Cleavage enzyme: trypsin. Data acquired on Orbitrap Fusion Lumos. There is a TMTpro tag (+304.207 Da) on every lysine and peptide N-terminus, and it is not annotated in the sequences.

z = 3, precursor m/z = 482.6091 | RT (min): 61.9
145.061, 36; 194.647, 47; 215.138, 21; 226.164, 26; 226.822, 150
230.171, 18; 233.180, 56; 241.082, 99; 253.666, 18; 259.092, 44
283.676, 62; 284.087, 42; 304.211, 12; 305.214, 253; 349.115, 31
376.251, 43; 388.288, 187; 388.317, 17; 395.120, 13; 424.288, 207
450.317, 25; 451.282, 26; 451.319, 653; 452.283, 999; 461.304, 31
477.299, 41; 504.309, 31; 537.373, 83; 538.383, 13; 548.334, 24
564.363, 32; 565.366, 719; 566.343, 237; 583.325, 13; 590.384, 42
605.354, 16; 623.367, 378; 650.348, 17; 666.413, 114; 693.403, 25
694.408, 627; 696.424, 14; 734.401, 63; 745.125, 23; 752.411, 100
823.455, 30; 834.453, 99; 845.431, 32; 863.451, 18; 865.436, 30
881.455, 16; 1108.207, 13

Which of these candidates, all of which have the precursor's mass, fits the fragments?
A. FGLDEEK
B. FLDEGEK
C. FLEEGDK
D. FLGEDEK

The answer is FLEEGDK, option C. Matched ions (b and y): 3 for A, 5 for B, 11 for C and 5 for D.

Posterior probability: 0.99
Peaks accounted for:
* 451.319 = y1
* 226.164 = y1^2
* 566.343 = y2
* 283.676 = y2^2
* 623.367 = y3
* 752.411 = y4
* 881.455 = y5
* 452.283 = b1
* 565.366 = b2
* 694.408 = b3
* 823.455 = b4
* 548.334 = y2-H2O
* 605.354 = y3-H2O
* 734.401 = y4-H2O
* 424.288 = a1
* 537.373 = a2
* 666.413 = a3
* 241.082 = int(EE-H2O)
* 259.092 = int(EE)
* 305.214 = intact tag